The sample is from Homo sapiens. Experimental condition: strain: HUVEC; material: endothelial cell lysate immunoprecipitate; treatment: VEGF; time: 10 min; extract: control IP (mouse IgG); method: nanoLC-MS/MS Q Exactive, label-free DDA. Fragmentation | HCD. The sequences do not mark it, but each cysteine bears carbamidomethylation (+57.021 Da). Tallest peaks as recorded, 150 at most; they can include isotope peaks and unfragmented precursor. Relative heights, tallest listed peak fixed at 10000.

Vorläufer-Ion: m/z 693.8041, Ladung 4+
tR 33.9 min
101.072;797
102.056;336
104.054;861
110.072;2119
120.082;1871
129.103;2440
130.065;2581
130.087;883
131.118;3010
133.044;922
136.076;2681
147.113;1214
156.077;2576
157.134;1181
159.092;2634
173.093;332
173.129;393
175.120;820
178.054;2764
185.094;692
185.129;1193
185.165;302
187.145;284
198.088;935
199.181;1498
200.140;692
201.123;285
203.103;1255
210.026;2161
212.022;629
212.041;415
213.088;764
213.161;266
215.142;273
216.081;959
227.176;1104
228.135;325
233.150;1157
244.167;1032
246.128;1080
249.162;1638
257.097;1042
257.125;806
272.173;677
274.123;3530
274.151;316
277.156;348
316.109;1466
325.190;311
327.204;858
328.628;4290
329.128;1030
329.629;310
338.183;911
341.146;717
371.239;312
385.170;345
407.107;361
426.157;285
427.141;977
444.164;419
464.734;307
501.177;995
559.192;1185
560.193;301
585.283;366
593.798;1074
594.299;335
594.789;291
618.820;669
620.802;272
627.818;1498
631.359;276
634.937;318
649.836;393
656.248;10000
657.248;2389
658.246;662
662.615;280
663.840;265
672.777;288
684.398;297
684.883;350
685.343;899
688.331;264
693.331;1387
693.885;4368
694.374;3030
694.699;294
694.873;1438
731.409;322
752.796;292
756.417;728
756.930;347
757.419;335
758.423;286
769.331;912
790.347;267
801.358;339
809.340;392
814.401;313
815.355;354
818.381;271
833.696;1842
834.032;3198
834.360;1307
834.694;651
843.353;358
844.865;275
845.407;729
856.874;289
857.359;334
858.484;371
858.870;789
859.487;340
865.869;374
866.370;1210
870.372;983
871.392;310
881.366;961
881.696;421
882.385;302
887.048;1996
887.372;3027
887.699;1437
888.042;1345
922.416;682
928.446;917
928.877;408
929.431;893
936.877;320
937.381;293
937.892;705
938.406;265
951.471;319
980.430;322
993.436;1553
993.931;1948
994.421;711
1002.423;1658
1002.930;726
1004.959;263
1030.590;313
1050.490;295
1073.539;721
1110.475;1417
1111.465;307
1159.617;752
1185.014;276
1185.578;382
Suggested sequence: ICMDEDGNEKRPGDVWTLPDQCH 0.99
Calculated mass: 2771.1738 Da
Backbone bonds with an ion: 12 of 22
From protein: von Willebrand factor (VWF, P04275)
Species: Homo sapiens
Fragment matches: 656.248 = y5 | 328.628 = y5(2+) | 274.123 = b2 | 834.032 = y21(3+) 13C | 159.092 = imm W | 156.077 = y1 | 657.248 = y5 13C | 110.072 = imm H | 887.048 = y22(3+) | 993.931 = b17-H2O(2+) 13C | 833.696 = y21(3+) | 1002.423 = b17(2+) | 993.436 = b17-H2O(2+) | 316.109 = y2 | 834.360 = y21(3+) 13C2 | 559.192 = y4 | 246.128 = a2 | 329.128 = y5(2+) 13C | 501.177 = int. PDQC | 870.372 = y7 | 427.141 = y3-NH3 | 133.044 = imm C(cam) | 769.331 = y6 | 104.054 = imm M | 101.072 = imm Q | 858.870 = b15(2+) | 1002.930 = b17(2+) 13C | 341.146 = int. PDQ | 658.246 = y5 13C2 | 834.694 = y21(3+) 13C3 | 444.164 = y3 | 809.340 = b14(2+) | 407.107 = int. CMD | 385.170 = y6(2+) | 102.056 = imm E | 634.937 = b16(3+) | 329.629 = y5(2+) 13C2 | 560.193 = y4 13C | 426.157 = y3-H2O | 1004.959 = y17(2+)